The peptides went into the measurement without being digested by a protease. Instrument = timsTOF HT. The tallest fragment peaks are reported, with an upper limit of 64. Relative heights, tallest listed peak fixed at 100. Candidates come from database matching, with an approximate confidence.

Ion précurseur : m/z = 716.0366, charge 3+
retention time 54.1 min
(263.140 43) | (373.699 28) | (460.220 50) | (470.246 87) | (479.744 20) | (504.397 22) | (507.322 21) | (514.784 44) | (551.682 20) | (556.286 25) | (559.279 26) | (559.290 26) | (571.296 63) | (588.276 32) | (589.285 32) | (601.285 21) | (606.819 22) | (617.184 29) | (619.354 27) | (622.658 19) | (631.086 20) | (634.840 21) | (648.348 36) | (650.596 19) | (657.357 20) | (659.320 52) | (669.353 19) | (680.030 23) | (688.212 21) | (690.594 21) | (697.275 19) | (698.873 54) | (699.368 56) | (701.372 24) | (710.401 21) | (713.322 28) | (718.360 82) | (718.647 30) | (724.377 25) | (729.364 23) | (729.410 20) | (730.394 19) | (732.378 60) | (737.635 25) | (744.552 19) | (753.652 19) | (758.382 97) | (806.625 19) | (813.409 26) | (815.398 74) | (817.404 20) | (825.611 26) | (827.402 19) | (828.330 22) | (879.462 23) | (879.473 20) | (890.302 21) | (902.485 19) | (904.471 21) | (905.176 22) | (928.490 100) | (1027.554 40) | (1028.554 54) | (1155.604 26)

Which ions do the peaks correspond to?
263.140 = y2, 732.378 = y6, 460.220 = b5, 588.276 = b6, 659.320 = b7, 758.382 = b8, 815.398 = b9, 928.490 = b10, 1027.554 = b11, 1155.604 = b12, 470.246 = int PMLQ, 559.290 = int PYQAV, 601.285 = int PMLQM

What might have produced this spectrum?
AGAPYQAVGLVQGTTPMLQML 0.99

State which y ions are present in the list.
y2 and y6.

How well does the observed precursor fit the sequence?
Referenced to the computed m/z of 716.0394, the error is -3.8 ppm.